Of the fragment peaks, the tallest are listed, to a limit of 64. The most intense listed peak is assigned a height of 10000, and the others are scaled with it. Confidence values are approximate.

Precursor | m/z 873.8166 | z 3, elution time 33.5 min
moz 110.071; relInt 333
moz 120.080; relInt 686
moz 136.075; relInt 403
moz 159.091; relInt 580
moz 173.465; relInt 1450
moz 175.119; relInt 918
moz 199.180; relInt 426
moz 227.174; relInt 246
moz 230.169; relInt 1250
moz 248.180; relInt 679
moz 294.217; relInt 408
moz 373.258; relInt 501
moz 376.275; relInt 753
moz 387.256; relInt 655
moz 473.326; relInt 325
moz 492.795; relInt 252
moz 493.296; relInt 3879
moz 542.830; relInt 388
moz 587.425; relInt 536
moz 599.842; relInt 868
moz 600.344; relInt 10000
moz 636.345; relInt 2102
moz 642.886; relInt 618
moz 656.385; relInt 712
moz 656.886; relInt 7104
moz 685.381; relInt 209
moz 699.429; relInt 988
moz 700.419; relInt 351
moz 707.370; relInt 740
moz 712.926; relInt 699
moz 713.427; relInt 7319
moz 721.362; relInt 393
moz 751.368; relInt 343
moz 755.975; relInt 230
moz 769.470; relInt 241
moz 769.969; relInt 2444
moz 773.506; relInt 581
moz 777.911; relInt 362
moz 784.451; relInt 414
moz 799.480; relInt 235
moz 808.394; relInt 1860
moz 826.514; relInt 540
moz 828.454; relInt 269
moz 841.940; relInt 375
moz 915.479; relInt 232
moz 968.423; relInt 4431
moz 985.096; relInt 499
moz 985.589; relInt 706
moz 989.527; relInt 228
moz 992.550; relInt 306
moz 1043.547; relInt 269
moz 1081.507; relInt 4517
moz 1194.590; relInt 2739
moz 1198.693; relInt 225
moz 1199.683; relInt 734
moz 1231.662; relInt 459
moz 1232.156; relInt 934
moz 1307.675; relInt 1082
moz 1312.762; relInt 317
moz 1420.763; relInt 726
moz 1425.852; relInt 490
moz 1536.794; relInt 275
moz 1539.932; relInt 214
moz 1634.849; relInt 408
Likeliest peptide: (+229.16)-K(+229.16)WPDVDLLIIC(+57.02)GDFQSVR
Confidence in the match: very strong, 99%
PTMs: a TMT 6/10/11-plex tag on the N-terminus, a TMT 6/10/11-plex tag on K1 and carbamidomethylation on C11; Chemical formula: C114[13C]8H193N27[15N]2O32S; Theoretical neutral mass: 2618.4296 Da; Mass error: -0.6 ppm; Share of listed intensity explained: 79%; Measured neutral mass: 2618.428 Da; Residues whose order the peaks leave open: P3-D4, F14-V17
Ions assigned: 120.08 [imm F] | 159.09 [imm W] | 175.12 [y1] | 199.18 [LL-CO internal] | 227.17 [LL internal] | 230.17 [cleaved tag] | 294.22 [b1^2+] | 387.26 [b2^2+] | 493.30 [b4^2+] | 542.83 [b5^2+] | 587.43 [b1] | 600.34 [b6^2+] | 636.35 [y5] | 656.89 [b7^2+] | 713.43 [b8^2+] | 751.37 [y6] | 769.97 [b9^2+] | 773.51 [b2] | 808.39 [y7] | 826.51 [b10^2+] | 968.42 [y8] | 985.59 [b4] | 992.55 [b13^2+] | 1081.51 [y9] | 1194.59 [y10] | 1199.68 [b6] | 1307.68 [y11] | 1312.76 [b7] | 1420.76 [y12] | 1425.85 [b8] | 1634.85 [y14]

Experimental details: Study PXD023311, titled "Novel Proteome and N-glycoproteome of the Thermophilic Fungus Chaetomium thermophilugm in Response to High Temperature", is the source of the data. The material is from Thermochaetoides thermophila. Experimental condition: strain: CGMCC 3.17990; material: mycelium; medium: CCM medium; time: 3 days growth; temperature: 30, 50 and 55 °C mixed in one TMT set; fraction: 14. Enzymatic digestion was performed using trypsin. Instrument used: Q Exactive Plus. Fragmentation used: HCD.